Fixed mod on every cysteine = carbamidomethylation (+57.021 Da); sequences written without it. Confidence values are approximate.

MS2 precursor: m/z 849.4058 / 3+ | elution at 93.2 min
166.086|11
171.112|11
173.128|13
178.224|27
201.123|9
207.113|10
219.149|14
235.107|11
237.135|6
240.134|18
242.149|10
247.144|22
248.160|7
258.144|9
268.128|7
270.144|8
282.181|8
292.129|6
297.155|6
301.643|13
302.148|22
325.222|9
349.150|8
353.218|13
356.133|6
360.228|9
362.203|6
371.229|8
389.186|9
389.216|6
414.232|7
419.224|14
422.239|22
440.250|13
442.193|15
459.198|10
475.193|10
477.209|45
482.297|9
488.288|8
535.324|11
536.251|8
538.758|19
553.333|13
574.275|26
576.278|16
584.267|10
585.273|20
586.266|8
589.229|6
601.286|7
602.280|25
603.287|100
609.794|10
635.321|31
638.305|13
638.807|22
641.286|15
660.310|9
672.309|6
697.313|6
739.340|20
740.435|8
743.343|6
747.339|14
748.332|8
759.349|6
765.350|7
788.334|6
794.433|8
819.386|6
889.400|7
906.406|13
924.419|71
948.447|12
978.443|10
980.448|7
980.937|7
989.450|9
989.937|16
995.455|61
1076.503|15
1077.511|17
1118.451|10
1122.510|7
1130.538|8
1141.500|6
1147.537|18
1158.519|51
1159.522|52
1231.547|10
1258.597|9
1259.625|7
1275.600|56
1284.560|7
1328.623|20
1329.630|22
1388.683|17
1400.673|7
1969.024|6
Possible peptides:
- VFLQM[Oxidation]PSEQAAGLYAGQYVHSSF 0.98
Modified residues: oxidation on M5 | Calculated monoisotopic mass: 2545.1948 Da | Error: +0.3 ppm | Backbone bonds with an ion: 16 of 22 | Source protein: Collagen alpha-1(VIII) chain (COL8A1, P27658) | Position in protein: 714-736 | Cleavage: one end was not made by the enzyme
What each peak is:
- 166.086: y1
- 477.209: y4
- 576.278: y5
- 739.340: y6
- 924.419: y8
- 995.455: y9
- 1158.519: y10
- 1328.623: y12
- 247.144: b2
- 360.228: b3
- 488.288: b4
- 635.321: b5
- 948.447: b8
- 1076.503: b9
- 1147.537: b10
- 1275.600: b12
- 1388.683: b13
- 235.107: y2-H2O
- 459.198: y4-H2O
- 906.406: y8-H2O
- 1141.500: y10-NH3
- 219.149: a2
- 242.149: internal AGL
- 292.129: internal YAG
- 349.150: internal GQY
- 389.186: internal LQM[Oxidation]
- 389.216: internal FLQ
- 442.193: internal PSEQ
- 536.251: internal FLQM[Oxidation]
- 584.267: internal PSEQAA
- 1077.511: b9 iso1
- 1159.522: y10 iso1
- 1329.630: y12 iso1

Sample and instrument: Species sampled: Homo sapiens. Digested with trypsin. Mass spectrometer Orbitrap Fusion Lumos, fragmentation HCD.